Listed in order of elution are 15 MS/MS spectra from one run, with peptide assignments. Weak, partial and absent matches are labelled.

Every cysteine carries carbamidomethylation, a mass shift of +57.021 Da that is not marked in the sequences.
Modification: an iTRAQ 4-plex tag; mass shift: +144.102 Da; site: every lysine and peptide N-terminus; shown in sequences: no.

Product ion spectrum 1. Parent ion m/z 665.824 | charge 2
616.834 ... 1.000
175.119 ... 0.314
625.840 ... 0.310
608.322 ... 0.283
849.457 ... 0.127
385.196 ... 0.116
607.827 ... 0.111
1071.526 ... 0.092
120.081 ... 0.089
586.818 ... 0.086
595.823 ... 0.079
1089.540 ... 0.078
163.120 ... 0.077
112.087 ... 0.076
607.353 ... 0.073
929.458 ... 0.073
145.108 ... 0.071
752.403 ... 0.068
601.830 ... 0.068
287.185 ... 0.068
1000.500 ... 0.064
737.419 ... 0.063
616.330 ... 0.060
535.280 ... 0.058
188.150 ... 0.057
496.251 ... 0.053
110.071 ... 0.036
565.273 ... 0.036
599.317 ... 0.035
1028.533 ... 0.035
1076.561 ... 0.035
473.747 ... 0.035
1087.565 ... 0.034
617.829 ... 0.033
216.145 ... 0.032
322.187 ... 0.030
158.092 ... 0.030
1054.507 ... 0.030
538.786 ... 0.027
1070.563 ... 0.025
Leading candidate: AAPRQS[+79.9663]SSFR (0.95)
Modified residues: phosphorylation on S6 | Cleavages seen: 5 of 9 | Protein: PDZ and LIM domain protein 2 (Pdlim2, Q8R1G6) | Location: 231-240 | Order not shown by the fragments: P3-S6
Matched peaks: 112.09: R-17 immonium, 120.08: F immonium, 145.11: cleaved tag, 158.09: y1-17, 175.12: y1, 188.15: a1, 216.15: b1, 287.19: b2, 322.19: y2, 473.75: y8-98^2+, 496.25: y4, 565.27: y5-98, 616.83: prec-98^2+, 737.42: b6-98

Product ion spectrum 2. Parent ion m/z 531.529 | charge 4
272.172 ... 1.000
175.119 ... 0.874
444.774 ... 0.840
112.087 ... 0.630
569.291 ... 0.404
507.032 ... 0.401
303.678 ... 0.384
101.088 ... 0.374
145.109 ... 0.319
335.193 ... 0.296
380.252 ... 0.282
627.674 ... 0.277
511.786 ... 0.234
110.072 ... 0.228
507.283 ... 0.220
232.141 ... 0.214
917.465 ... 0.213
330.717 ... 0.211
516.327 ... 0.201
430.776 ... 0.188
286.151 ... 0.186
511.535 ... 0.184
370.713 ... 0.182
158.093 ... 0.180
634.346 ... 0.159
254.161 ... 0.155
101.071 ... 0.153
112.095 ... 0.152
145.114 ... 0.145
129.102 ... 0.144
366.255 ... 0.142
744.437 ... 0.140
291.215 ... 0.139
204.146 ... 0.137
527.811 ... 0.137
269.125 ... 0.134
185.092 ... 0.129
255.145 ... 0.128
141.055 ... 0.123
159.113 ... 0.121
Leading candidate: SVGKVEPSSQSPGRS[+79.9663]PR (0.30) or SVGKVEPSSQS[+79.9663]PGRSPR (0.25) or SVGKVEPS[+79.9663]SQSPGRSPR (0.25) or SVGKVEPSS[+79.9663]QSPGRSPR (0.10)
Localization is not certain.
Protein: ELKS/Rab6-interacting/CAST family member 1 (Erc1, Q99MI1) | Location: 7-23
Matched peaks for the first candidate: 101.07: Q immonium, 112.09: R-17 immonium, 145.11: cleaved tag, 158.09: y1-17, 175.12: y1, 185.09: int. PS, 204.15: a1, 232.14: b1, 254.16: y2-18, 255.15: y2-17, 272.17: y2, 330.72: b4^2+, 380.25: b5^2+, 444.77: b6^2+, 507.03: prec-98^4+, 507.28: prec-98^4+ 13C, 527.81: b8-18^2+, 569.29: y11-98^2+, 917.47: b15-18^2+

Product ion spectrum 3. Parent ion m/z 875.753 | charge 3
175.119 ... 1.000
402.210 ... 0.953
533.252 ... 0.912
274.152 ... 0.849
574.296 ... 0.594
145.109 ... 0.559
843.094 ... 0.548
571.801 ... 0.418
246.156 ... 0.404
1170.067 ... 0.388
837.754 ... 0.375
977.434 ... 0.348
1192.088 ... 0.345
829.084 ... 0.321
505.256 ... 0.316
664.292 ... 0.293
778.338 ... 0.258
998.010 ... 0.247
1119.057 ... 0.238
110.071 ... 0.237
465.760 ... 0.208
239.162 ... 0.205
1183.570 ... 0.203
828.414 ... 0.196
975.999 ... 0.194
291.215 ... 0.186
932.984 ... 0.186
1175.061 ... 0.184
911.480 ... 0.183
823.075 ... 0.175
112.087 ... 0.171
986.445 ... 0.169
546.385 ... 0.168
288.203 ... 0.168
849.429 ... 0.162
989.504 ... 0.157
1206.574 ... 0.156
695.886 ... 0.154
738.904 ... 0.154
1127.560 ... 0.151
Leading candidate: EQMMNSSVSSGSGSLRTS[+79.9663]QKR (0.15) or EQMMNSSVSS[+79.9663]GSGSLRTSQKR (0.15) or EQMMNSSVSSGSGS[+79.9663]LRTSQKR (0.15) or EQMMNSSVS[+79.9663]SGSGSLRTSQKR (0.15)
Localization is not certain.
Matched peaks for the first candidate: 112.09: R-17 immonium, 145.11: cleaved tag, 175.12: y1, 246.16: a1, 274.15: b1, 402.21: b2, 505.26: a3, 533.25: b3, 664.29: b4, 738.90: y13-98^2+, 778.34: b5, 828.41: y14-18^2+, 843.09: prec-98^3+, 998.01: y18-98^2+, 1127.56: y20-98^2+

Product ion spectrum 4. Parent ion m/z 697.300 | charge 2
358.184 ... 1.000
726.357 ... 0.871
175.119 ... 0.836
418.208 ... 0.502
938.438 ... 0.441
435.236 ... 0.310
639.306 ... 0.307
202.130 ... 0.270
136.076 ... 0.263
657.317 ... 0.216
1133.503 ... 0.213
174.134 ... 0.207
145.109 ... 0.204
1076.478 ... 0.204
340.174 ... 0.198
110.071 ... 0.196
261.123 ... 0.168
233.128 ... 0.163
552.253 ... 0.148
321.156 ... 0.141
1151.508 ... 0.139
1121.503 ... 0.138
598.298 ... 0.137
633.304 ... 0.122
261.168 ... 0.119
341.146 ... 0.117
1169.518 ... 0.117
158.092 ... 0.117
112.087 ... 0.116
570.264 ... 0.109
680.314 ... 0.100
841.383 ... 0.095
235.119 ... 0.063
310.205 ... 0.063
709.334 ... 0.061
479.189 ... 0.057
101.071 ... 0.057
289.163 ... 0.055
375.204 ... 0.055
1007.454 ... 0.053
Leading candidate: GSS[+79.9663]PDQYPYR (0.99)
Modified residues: phosphorylation on S3 | Cleavages seen: 8 of 9 | Protein: Partitioning defective 3 homolog B (Pard3b, Q9CSB4) | Location: 1180-1189 | Order not shown by the fragments: P8-Y9
Matched peaks: 101.07: Q immonium, 112.09: R-17 immonium, 136.08: Y immonium, 145.11: cleaved tag, 158.09: y1-17, 174.13: a1, 175.12: y1, 202.13: b1, 233.13: int. YP-28, 261.12: int. YP, 261.17: a2, 289.16: b2, 321.16: y2-17, 341.15: int. PDQ, 358.18: b3-98, 418.21: y3-17, 435.24: y3, 570.26: b5-98, 598.30: y4, 709.33: y5-17, 726.36: y5, 841.38: y6, 938.44: y7, 1007.45: y8-98, 1121.50: b9-98

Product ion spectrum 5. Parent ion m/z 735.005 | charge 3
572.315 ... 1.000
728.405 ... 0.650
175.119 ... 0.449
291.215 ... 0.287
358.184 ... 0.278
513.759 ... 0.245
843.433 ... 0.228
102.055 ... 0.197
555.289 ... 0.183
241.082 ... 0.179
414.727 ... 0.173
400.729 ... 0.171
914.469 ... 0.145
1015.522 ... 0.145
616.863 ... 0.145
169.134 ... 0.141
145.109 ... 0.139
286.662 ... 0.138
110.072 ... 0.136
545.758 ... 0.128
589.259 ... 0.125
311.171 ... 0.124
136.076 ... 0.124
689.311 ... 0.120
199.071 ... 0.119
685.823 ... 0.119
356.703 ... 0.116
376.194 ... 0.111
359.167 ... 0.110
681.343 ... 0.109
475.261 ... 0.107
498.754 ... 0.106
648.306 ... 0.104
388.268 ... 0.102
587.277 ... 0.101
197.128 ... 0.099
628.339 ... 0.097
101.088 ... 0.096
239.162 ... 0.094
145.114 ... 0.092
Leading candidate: GSNRS[+79.9663]SLM[+15.9949]DTADGVPVNSR (0.40) or GSNRSS[+79.9663]LM[+15.9949]DTADGVPVNSR (0.35) or GS[+79.9663]NRSSLM[+15.9949]DTADGVPVNSR (0.25)
Localization is not certain.
Protein: Disco-interacting protein 2 homolog B (Dip2b, Q3UH60) | Location: 251-269
Matched peaks for the first candidate: 145.11: cleaved tag, 169.13: int. VP-28, 175.12: y1, 197.13: int. VP, 286.66: y5^2+, 311.17: int. PVN, 358.18: y3-18, 359.17: y3-17, 376.19: y3, 414.73: b7-98^2+, 475.26: y4, 545.76: b9-98^2+, 555.29: y5-17, 572.32: y5, 689.31: b12-98^2+, 728.41: y7, 843.43: y8, 914.47: y9, 1015.52: y10

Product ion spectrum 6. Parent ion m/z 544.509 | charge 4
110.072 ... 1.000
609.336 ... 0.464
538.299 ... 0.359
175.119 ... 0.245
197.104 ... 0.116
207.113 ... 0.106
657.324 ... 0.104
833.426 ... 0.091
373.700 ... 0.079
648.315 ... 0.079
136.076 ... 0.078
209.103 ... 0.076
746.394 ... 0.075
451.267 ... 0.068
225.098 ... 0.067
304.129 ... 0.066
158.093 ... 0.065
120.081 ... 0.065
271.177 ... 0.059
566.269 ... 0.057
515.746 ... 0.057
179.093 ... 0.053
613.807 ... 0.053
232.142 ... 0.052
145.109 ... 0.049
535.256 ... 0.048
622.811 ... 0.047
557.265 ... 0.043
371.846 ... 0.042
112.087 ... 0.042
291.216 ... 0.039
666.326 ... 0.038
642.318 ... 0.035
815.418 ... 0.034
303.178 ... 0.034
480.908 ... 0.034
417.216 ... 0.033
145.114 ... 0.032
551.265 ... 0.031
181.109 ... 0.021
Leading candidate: SFSSDRS[+79.9663]HTLSHASYLR (0.45) or SFSS[+79.9663]DRSHTLSHASYLR (0.40) or SFS[+79.9663]SDRSHTLSHASYLR (0.05)
Localization is not certain.
Protein: Ankyrin-2 (Ank2, Q8C8R3) | Location: 901-917
Matched peaks for the first candidate: 110.07: H immonium, 112.09: R-17 immonium, 120.08: F immonium, 136.08: Y immonium, 145.11: cleaved tag, 158.09: y1-17, 175.12: y1, 181.11: int. HA-28, 197.10: int. SH-28, 209.10: int. HA, 225.10: int. SH, 232.14: b1, 271.18: y2-17, 373.70: y6^2+, 417.22: y7^2+, 451.27: y3, 515.75: b8-98^2+, 538.30: y4, 566.27: b9-98^2+, 609.34: y5, 622.81: b10-98^2+, 666.33: b11-98^2+, 746.39: y6, 815.42: y7-18, 833.43: y7

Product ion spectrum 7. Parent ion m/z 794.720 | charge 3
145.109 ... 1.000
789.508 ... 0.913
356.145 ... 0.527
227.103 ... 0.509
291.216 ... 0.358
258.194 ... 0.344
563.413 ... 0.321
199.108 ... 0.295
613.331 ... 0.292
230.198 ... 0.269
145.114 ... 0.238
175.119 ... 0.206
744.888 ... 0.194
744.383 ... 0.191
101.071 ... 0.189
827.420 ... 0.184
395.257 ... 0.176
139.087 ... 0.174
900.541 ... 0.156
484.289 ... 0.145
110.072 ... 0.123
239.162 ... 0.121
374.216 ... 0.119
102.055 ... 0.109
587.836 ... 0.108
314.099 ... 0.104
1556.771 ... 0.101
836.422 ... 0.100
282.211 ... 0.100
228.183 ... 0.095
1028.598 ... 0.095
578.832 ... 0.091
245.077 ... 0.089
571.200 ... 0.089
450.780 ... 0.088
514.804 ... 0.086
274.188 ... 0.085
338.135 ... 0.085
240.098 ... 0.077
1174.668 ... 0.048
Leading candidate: LPEEPSS[+79.9663]EDEQQPEKK (0.85) or LPEEPS[+79.9663]SEDEQQPEKK (0.15)
Localization is not certain.
Modified residues: phosphorylation on S7 | Cleavages seen: 7 of 15 | Protein: Intersectin-1 (Itsn1, Q9Z0R4) | Location: 329-344 | Order not shown by the fragments: P2-E3, P5-D9, E10-Q12, P13-E14
Matched peaks for the first candidate: 101.07: Q immonium, 102.06: E immonium, 145.11: cleaved tag, 199.11: int. PE-28, 227.10: int. PE, 230.20: a1, 245.08: int. ED, 258.19: b1, 274.19: y1-17, 282.21: y2^2+, 291.22: y1, 338.14: int. PEE-18, 356.15: int. PEE, 395.26: y4^2+, 484.29: b3, 514.80: y6-17^2+, 563.41: y2, 578.83: y7-18^2+, 587.84: y7^2+, 613.33: b4, 744.38: y10-98^2+, 744.89: y10-98^2+ 13C, 789.51: y4, 836.42: y12-98^2+, 900.54: y5-17, 1028.60: y6-17, 1174.67: y7

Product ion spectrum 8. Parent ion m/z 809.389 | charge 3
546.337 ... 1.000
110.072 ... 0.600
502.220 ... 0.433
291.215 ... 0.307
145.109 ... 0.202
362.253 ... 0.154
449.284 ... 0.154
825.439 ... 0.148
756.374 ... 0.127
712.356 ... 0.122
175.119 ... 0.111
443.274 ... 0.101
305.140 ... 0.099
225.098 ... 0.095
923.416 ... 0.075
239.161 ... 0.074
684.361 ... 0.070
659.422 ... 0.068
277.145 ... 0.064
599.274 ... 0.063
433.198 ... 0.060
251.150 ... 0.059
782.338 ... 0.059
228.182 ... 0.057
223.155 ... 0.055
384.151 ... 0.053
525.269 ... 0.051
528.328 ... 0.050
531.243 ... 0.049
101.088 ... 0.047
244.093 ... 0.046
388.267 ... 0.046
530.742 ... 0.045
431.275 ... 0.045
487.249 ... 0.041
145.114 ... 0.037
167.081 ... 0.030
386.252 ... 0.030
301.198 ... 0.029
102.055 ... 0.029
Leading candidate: CQS[+79.9663]PILHSSSSASSNIPSAK (0.99)
Modified residues: phosphorylation on S3 | Cleavages seen: 9 of 19 | Protein: Interferon-activable protein 204 (Ifi204, P0DOV2) | Location: 188-207 | Order not shown by the fragments: S3-L6, S8-N15
Matched peaks: 110.07: H immonium, 145.11: cleaved tag, 223.16: int. LH-28, 225.10: int. HS, 251.15: int. LH, 277.15: a1, 291.22: y1, 305.14: b1, 362.25: y2, 431.28: y3-18, 433.20: b2, 449.28: y3, 502.22: b3-98, 525.27: b8-98^2+, 528.33: y4-18, 530.74: b7^2+, 531.24: b7^2+ 13C, 546.34: y4, 599.27: b4-98, 659.42: y5, 712.36: b5-98, 825.44: b6-98, 923.42: b6

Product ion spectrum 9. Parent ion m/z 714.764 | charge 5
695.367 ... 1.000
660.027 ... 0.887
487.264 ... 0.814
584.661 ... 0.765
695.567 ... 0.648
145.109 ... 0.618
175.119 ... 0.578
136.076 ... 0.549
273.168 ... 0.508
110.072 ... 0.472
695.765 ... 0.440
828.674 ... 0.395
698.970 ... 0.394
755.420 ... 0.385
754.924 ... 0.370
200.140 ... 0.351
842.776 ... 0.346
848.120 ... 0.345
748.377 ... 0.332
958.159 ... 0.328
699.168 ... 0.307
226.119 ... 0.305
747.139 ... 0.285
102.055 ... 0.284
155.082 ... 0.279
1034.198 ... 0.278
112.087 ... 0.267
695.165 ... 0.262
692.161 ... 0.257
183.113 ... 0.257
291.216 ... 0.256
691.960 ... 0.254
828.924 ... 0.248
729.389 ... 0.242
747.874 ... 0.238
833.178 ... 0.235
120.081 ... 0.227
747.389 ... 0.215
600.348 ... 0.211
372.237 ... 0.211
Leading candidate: QVDLES[+79.9663]NPQNRSPESRPGVVYSNTKFPR (0.60) or QVDLESNPQNRS[+79.9663]PESRPGVVYSNTKFPR (0.25)
Localization is not certain.
Protein: Probable helicase with zinc finger domain (Helz, Q6DFV5) | Location: 1306-1333
Matched peaks for the first candidate: 102.06: E immonium, 112.09: R-17 immonium, 120.08: F immonium, 136.08: Y immonium, 145.11: cleaved tag, 175.12: y1, 273.17: b1, 372.24: b2, 487.26: b3, 584.66: y14^3+, 600.35: b4, 660.03: y16^3+, 695.17: prec-98^5+, 695.37: prec-98^5+ 13C, 695.57: prec-98^5+ 13C2, 695.77: prec-98^5+ 13C3, 729.39: b5, 747.87: b12-98^2+, 748.38: b12-98^2+ 13C, 754.92: y12^2+, 755.42: y12^2+ 13C

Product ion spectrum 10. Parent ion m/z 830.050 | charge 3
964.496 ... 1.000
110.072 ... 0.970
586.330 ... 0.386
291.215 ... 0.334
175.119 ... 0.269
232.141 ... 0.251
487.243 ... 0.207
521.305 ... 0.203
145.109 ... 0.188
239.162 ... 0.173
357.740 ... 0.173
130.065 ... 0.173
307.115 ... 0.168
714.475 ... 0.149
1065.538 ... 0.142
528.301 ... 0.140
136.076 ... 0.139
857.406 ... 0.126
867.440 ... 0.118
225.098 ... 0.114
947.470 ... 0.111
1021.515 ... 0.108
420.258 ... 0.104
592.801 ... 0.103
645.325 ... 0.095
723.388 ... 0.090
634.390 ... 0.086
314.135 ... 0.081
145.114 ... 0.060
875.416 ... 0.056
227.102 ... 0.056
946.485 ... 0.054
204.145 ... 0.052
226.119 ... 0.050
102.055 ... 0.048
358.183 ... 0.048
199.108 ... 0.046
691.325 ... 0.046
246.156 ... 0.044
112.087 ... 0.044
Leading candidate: SWSWTT[+79.9663]PESHTPSGHPQVSR (0.35) or SWSWT[+79.9663]TPESHTPSGHPQVSR (0.25) or SWS[+79.9663]WTTPESHTPSGHPQVSR (0.25)
Localization is not certain.
Protein: Phosphatidate phosphatase LPIN3 (Lpin3, Q99PI4) | Location: 343-362
Matched peaks for the first candidate: 102.06: E immonium, 110.07: H immonium, 112.09: R-17 immonium, 145.11: cleaved tag, 175.12: y1, 199.11: int. TP, 204.15: a1, 225.10: int. SH, 226.12: int. PQ, 227.10: int. PE, 232.14: b1, 314.14: int. PES, 487.24: b3-18, 586.33: y5, 592.80: y11-18^2+, 645.33: y12^2+, 691.33: b4, 723.39: y6, 867.44: y8, 875.42: b6-98, 946.49: y9-18, 947.47: y9-17, 964.50: y9, 1065.54: y10

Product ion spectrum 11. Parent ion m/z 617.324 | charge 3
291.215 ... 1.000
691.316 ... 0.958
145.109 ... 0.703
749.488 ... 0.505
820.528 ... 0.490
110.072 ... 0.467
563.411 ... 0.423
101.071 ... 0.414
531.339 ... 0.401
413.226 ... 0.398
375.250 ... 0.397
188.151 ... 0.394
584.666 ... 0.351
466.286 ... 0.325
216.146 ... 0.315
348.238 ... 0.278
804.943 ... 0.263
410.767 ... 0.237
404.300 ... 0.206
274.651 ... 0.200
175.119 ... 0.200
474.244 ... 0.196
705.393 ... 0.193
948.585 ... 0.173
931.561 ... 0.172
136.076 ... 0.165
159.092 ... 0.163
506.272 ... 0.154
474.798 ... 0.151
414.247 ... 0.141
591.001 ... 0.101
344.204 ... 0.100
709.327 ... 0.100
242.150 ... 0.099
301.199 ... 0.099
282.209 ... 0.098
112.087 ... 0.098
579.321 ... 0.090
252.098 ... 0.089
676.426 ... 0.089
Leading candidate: AQS[+79.9663]YDIQAWKK (0.99)
Modified residues: phosphorylation on S3 | Cleavages seen: 8 of 10 | Protein: PH-interacting protein (Phip, Q8VDD9) | Location: 1313-1323 | Order not shown by the fragments: S3-D5
Matched peaks: 101.07: Q immonium, 136.08: Y immonium, 145.11: cleaved tag, 159.09: W immonium, 188.15: a1, 216.15: b1, 242.15: int. IQ, 282.21: y2^2+, 291.22: y1, 344.20: b2, 375.25: y3^2+, 410.77: y4^2+, 413.23: b3-98, 466.29: y5-17^2+, 474.80: y5^2+, 531.34: y6^2+, 563.41: y2, 584.67: prec-98^3+, 691.32: b5-98, 749.49: y3, 820.53: y4, 931.56: y5-17, 948.59: y5

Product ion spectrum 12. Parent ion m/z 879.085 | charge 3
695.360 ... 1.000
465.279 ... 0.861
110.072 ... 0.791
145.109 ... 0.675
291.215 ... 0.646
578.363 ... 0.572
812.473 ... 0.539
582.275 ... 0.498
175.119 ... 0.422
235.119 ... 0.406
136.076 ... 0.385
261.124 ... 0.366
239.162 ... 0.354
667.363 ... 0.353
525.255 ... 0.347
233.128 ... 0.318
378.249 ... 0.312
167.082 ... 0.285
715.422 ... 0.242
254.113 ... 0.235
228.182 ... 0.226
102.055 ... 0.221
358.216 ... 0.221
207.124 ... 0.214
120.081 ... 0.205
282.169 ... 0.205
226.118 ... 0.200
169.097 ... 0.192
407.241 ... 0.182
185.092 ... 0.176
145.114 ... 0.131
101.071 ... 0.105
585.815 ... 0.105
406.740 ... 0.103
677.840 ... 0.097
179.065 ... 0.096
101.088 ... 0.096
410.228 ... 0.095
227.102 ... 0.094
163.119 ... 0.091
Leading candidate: HQDGLPYIDDS[+79.9663]PSSSPHLSSK (0.55) or HQDGLPY[+79.9663]IDDSPSSSPHLSSK (0.20) or HQDGLPYIDDSPSSS[+79.9663]PHLSSK (0.15)
Localization is not certain.
Protein: Breakpoint cluster region protein (Bcr, Q6PAJ1) | Location: 451-471
Matched peaks for the first candidate: 101.07: Q immonium, 110.07: H immonium, 136.08: Y immonium, 145.11: cleaved tag, 167.08: int. PS-18, 185.09: int. PS, 207.12: int. PH-28, 233.13: int. PY-28, 235.12: int. PH, 261.12: int. PY, 282.17: b1, 291.22: y1, 358.22: y5^2+, 378.25: y2, 406.74: y6^2+, 410.23: b2, 465.28: y3, 525.26: b3, 578.36: y4, 582.28: b4, 585.82: y10^2+, 667.36: a5, 677.84: y12-98^2+, 695.36: b5, 715.42: y5, 812.47: y6

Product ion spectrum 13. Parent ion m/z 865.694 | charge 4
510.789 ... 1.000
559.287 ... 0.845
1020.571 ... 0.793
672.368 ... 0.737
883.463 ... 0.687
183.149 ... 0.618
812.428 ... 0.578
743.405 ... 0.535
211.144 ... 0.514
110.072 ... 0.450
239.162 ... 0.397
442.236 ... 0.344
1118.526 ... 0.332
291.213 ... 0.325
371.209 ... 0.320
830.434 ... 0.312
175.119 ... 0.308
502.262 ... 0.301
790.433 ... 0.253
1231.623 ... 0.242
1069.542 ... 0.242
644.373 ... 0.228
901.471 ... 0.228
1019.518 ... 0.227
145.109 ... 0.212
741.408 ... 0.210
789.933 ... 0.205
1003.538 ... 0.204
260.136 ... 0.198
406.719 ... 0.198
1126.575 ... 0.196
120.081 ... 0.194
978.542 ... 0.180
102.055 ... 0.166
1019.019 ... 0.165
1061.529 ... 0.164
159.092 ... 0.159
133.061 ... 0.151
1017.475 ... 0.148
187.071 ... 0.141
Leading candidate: DLEGLASAPIITGSQADGGKGDPLS[+79.9663]PGRQQR (0.90)
Modified residues: phosphorylation on S25 | Cleavages seen: 10 of 30 | Protein: Mediator of DNA damage checkpoint protein 1 (Mdc1, Q5PSV9) | Location: 905-935 | Order not shown by the fragments: L2-E3, I10-S25, P26-Q30
Matched peaks: 102.06: E immonium, 145.11: cleaved tag, 175.12: y1, 183.15: int. PI-28, 187.07: int. EG, 211.14: int. PI, 260.14: b1, 371.21: y6^2+, 502.26: b3, 510.79: y9-98^2+, 559.29: b4, 644.37: a5, 672.37: b5, 741.41: y6, 743.41: b6, 789.93: y14-98^2+, 790.43: y14-98^2+ 13C, 812.43: b7-18, 830.43: b7, 883.46: b8-18, 901.47: b8, 1019.02: y19-98^2+, 1019.52: y19-98^2+ 13C, 1020.57: y9-98, 1069.54: y20-98^2+, 1231.62: y22^2+

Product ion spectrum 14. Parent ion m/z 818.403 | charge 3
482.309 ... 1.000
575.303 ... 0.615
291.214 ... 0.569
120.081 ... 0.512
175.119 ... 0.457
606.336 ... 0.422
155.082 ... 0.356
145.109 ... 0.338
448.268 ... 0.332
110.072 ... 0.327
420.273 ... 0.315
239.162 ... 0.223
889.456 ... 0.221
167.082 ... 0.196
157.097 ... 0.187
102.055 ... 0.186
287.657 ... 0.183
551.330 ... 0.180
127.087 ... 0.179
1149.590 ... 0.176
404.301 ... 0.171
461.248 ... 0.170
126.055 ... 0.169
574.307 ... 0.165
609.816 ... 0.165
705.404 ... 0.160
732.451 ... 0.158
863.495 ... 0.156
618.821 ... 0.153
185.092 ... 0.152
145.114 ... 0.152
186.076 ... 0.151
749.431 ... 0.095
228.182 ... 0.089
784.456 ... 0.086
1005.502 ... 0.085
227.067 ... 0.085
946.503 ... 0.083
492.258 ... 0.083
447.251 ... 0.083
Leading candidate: TGRDLFSLDSEGPSPTS[+79.9663]PPLR (0.85)
Modified residues: phosphorylation on S17 | Cleavages seen: 6 of 20 | Protein: PAXIP1-associated glutamate-rich protein 1A (Pagr1a, Q99L02) | Location: 220-240 | Order not shown by the fragments: T1-D4, L5-S7, L8-D9, E11-S17, P18-L20
Matched peaks: 102.06: E immonium, 120.08: F immonium, 127.09: int. GP-28, 145.11: cleaved tag, 155.08: int. GP, 157.10: int. PS-28, 167.08: int. PS-18, 175.12: y1, 185.09: int. PS, 287.66: b4^2+, 461.25: b7^2+, 482.31: y4, 551.33: y5-98, 574.31: b4, 575.30: b9^2+, 609.82: b10-18^2+, 618.82: b10^2+, 749.43: y7-98

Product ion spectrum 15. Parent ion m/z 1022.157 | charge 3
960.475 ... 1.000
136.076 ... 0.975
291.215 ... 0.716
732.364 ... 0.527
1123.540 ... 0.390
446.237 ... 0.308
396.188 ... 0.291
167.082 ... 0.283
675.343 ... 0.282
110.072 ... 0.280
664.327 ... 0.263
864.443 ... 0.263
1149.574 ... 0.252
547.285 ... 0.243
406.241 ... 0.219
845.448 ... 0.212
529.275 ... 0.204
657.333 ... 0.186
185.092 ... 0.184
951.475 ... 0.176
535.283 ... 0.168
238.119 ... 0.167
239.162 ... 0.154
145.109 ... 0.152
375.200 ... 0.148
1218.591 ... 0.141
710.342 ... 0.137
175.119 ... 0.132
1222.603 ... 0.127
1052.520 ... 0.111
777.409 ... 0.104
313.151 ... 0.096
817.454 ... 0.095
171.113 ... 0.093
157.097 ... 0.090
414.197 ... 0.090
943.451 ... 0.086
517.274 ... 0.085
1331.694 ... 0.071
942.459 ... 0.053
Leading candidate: TEATQGLDYVPSAGTIS[+79.9663]PTSSLEEDK (0.95)
Modified residues: phosphorylation on S17 | Cleavages seen: 18 of 25 | Protein: Microtubule-associated protein 1A (Map1a, Q9QYR6) | Location: 879-904 | Order not shown by the fragments: T1-E2, P11-S17
Matched peaks: 136.08: Y immonium, 145.11: cleaved tag, 157.10: int. PS-28, 167.08: int. PS-18, 171.11: int. GL, 185.09: int. PS, 291.22: y1, 313.15: int. PSAG, 375.20: b2, 406.24: y2, 414.20: int. QGLD, 446.24: b3, 517.27: y3-18, 529.28: b4-18, 535.28: y3, 547.29: b4, 657.33: b5-18, 664.33: y4, 675.34: b5, 732.36: b6, 777.41: y5, 817.45: a7, 845.45: b7, 864.44: y6, 942.46: b8-18, 943.45: b8-17, 951.48: y7, 960.48: b8, 1052.52: y8, 1123.54: b9, 1149.57: y9, 1218.59: y10-98, 1222.60: b10

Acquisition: Sample: Mus musculus. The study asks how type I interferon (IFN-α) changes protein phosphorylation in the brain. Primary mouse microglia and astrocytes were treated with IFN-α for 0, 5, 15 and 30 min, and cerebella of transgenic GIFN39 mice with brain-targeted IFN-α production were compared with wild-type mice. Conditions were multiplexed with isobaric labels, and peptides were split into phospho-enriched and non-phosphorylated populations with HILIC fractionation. Experimental condition: material: primary astrocytes; extract: singly phosphorylated peptides; fraction: 2. Protein cleavage by trypsin. The data come from Q Exactive.